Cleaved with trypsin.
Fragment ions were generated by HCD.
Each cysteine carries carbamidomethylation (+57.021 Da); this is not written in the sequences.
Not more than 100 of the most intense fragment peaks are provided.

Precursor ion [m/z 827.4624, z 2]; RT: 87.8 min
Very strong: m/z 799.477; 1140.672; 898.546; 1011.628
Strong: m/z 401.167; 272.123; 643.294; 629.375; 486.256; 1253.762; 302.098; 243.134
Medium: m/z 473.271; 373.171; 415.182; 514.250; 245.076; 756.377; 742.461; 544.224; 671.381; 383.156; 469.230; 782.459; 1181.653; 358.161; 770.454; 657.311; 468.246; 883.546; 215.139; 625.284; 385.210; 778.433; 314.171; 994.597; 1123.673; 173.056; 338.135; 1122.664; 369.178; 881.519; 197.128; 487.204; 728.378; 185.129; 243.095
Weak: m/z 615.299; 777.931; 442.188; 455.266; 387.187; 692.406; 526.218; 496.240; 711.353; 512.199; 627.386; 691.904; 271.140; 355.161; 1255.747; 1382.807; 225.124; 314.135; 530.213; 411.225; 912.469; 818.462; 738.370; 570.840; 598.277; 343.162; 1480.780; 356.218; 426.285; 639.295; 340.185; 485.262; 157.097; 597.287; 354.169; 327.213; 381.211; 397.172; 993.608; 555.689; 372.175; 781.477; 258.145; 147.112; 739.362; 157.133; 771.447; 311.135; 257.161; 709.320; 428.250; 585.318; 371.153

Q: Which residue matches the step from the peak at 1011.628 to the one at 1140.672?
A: The match is glutamate (E): gap 129.044, residue mass 129.043.

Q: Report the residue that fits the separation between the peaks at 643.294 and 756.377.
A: The spacing comes out at 113.083. That corresponds to leucine or isoleucine (L/I), residue mass 113.084.

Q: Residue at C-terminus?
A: The residue is lysine (K).

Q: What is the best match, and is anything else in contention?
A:
1) VGDEIEIVGIRPTQK (0.99)

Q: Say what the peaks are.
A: y1 = 147.112 | y4 = 473.271 | y5 = 629.375 | y6 = 742.461 | y7 = 799.477 | y8 = 898.546 | y9 = 1011.628 | y10 = 1140.672 | y10(2+) = 570.840 | y11 = 1253.762 | y11(2+) = 627.386 | y12 = 1382.807 | y12(2+) = 691.904 | y14(2+) = 777.931 | b2 = 157.097 | b3 = 272.123 | b4 = 401.167 | b5 = 514.250 | b6 = 643.294 | b7 = 756.377 | b9 = 912.469 | b11 = 1181.653 | y2-H2O = 257.161 | y2-NH3 = 258.145 | y4-H2O = 455.266 | y7-H2O = 781.477 | y7-NH3 = 782.459 | y8-NH3 = 881.519 | y9-H2O = 993.608 | y9-NH3 = 994.597 | y10-H2O = 1122.664 | b4-H2O = 383.156 | b5-H2O = 496.240 | b6-H2O = 625.284 | b7-H2O = 738.370 | a4 = 373.171 | a5 = 486.256 | a6 = 615.299 | a7 = 728.378 | precursor-H2O(2+) = 818.462 | int(GD) = 173.056 | int(EI-CO) = 215.139 | int(EI-H2O) = 225.124 | int(EI) = 243.134 | int(DE) = 245.076 | int(GDE) = 302.098 | int(GIR) = 327.213 | int(IEI) = 356.218 | int(DEI) = 358.161 | int(EIE) = 372.175 | int(GDEI) = 415.182 | int(VGIR) = 426.285 | int(EIEI) = 485.262 | int(DEIE) = 487.204 | y12(2+) M+1 = 692.406 | y10-H2O M+1 = 1123.673

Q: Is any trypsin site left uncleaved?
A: None present.

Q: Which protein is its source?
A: Elongation factor Tu (tuf, Q6MJ00, Bdellovibrio bacteriovorus), residues 241 to 255.

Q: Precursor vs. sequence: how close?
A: The expected m/z is 827.4621, making the error +0.3 ppm.

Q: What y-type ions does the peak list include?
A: y1, y4, y5, y6, y7, y8, y9, y10, y11, y12 and y14.